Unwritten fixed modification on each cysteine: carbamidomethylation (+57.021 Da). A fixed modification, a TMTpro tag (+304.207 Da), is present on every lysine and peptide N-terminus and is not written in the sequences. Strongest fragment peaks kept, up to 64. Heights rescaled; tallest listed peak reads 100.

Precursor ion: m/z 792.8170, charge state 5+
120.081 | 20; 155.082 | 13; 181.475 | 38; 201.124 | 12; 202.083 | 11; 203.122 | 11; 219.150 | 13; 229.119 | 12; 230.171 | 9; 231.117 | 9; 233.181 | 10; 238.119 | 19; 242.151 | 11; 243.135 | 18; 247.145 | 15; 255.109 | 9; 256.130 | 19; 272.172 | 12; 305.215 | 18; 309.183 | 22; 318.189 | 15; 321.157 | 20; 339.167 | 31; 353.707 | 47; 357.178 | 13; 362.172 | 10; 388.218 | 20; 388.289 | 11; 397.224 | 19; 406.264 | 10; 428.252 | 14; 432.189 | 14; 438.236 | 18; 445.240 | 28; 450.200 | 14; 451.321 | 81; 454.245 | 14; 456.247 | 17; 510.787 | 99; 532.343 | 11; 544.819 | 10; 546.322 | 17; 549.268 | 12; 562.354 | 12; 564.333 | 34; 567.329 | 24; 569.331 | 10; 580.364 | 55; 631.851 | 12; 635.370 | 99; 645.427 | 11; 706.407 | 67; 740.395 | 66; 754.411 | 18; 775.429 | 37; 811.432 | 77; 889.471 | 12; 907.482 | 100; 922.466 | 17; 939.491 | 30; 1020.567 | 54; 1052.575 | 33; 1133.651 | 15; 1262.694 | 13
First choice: TGTAASNLIEVFVDGQSVMVEPGTTVLQACEK
Reliability: 90%
Lower-ranked matches: nothing close
PTMs: only the fixed ones
Chemical formula: C159[13C]14H285N39[15N]4O57S2
Theoretical neutral mass: 3959.0517 Da
Mass error: -0.8 ppm
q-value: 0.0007
From protein: NADH-ubiquinone oxidoreductase 75 kDa subunit, mitochondrial (Ndufs1, Q91VD9)
Precursor neutral mass: 3959.049 Da
Fragment ions: 120.081 -> immonium F, 155.082 -> int(PG), 201.124 -> int(TV), 202.083 -> int(SN), 203.122 -> int(VM-CO), 219.150 -> int(VF-CO), 229.119 -> int(EV), 231.117 -> int(VM), 238.119 -> int(PGT-H2O), 242.151 -> int(LQ), 243.135 -> int(IE), 247.145 -> int(VF), 256.130 -> int(PGT), 305.215 -> intact tag, 357.178 -> int(PGTT), 362.172 -> int(FVD), 406.264 -> b1, 428.252 -> int(SNLI), 451.321 -> y1, 456.247 -> int(PGTTV), 546.322 -> b3-H2O, 562.354 -> y2-H2O, 564.333 -> b3, 569.331 -> int(PGTTVL), 580.364 -> y2, 635.370 -> b4, 706.407 -> b5, 740.395 -> y3, 754.411 -> y11(2+), 775.429 -> b6-H2O, 811.432 -> y4, 889.471 -> b7-H2O, 907.482 -> b7, 922.466 -> y5-NH3, 939.491 -> y5, 1020.567 -> b8, 1052.575 -> y6, 1133.651 -> b9, 1262.694 -> b10

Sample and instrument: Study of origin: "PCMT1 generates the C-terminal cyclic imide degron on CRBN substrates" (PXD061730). Species listed for the study: Homo sapiens and Mus musculus. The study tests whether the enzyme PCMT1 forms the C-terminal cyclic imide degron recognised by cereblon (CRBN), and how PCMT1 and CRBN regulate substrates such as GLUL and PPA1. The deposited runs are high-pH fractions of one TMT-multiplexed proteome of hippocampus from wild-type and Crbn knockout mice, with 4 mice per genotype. Recorded for this sample: run type: fraction series; material: hippocampus; tmt channels: wild type and Crbn knockout mice (4 each); fraction: 14. Proteins were digested with trypsin. Instrument = Orbitrap Eclipse; fragmentation = HCD.